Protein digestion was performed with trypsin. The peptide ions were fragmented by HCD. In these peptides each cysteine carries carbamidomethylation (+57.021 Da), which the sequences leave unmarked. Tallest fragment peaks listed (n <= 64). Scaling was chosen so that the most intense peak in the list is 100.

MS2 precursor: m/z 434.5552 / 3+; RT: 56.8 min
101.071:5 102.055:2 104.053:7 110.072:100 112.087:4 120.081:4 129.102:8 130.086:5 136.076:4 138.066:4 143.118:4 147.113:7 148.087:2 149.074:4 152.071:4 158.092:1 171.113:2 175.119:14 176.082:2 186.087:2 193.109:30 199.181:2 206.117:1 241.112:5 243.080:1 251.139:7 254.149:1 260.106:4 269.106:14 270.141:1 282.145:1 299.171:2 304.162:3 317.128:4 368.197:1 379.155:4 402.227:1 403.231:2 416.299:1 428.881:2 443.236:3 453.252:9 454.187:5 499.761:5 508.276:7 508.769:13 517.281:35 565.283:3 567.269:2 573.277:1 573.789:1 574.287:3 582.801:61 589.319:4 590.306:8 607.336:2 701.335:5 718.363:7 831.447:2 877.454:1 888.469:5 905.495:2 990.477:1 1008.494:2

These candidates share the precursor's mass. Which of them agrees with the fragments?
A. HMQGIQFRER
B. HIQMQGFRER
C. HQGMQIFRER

A - HMQGIQFRER. In terms of matched b and y ions, the counts are 11 for A, 5 for B and 6 for C.

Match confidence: 0.99
Labelled peaks: {"175.12": "y1 +R", "304.16": "y2 +E", "607.34": "y4 +FR", "368.20": "y5 2+ +Q", "905.50": "y7 +GI", "453.25": "y7 2+", "517.28": "y8 2+ +Q", "582.80": "y9 2+ +M", "269.11": "b2 +HM", "454.19": "b4 +QG", "567.27": "b5 +I", "158.09": "y1-NH3", "443.24": "y3-NH3", "589.32": "y4-H2O", "590.31": "y4-NH3", "718.36": "y5-NH3", "831.45": "y6-NH3", "888.47": "y7-NH3", "508.28": "y8-H2O 2+", "508.77": "y8-NH3 2+", "573.79": "y9-H2O 2+", "574.29": "y9-NH3 2+", "379.16": "b3-H2O", "241.11": "a2", "428.88": "parent-NH3 3+", "143.12": "int(GI-CO)", "171.11": "int(GI)", "186.09": "int(QG)", "260.11": "int(MQ)", "299.17": "int(QGI)", "317.13": "int(MQG)", "101.07": "Q immonium", "102.06": "E immonium", "104.05": "M immonium", "110.07": "H immonium", "112.09": "R-NH3 immonium", "120.08": "F immonium"}